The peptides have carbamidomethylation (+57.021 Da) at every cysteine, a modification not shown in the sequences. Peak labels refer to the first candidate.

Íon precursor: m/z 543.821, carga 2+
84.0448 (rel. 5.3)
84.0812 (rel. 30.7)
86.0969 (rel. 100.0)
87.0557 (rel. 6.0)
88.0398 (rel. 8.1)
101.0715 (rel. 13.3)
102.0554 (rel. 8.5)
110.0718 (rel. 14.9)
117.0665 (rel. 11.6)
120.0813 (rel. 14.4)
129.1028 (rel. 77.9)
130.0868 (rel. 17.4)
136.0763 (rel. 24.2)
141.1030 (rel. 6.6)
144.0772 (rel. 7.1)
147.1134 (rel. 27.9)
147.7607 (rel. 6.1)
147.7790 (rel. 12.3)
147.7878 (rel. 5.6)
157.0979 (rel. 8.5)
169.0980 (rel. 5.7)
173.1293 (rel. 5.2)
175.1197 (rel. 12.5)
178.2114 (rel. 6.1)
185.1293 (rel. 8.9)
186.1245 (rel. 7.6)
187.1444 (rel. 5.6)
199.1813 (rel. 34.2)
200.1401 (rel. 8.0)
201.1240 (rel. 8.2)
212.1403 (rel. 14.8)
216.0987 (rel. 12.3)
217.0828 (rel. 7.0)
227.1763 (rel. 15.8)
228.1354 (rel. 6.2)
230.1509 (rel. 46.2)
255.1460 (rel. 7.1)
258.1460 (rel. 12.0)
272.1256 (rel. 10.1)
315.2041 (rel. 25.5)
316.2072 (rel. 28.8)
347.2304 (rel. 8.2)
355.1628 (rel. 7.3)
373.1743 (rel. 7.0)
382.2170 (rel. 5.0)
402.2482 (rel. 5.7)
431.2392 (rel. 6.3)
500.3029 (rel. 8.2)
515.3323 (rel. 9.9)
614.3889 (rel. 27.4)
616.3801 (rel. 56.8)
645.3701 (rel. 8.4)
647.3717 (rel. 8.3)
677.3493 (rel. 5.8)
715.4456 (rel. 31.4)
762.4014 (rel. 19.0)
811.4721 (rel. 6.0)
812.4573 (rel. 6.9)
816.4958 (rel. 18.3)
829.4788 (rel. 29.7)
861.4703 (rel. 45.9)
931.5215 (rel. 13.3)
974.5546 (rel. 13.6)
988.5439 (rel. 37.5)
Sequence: unassigned
Neutral mass: 1085.627 Da

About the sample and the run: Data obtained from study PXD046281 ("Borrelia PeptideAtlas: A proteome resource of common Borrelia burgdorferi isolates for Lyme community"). The sample comes from Borreliella burgdorferi. Recorded for this sample: run type: fraction series; strain: B31-5A4; extract: total proteome, high pH reversed-phase fractionation; fraction: fraction 4.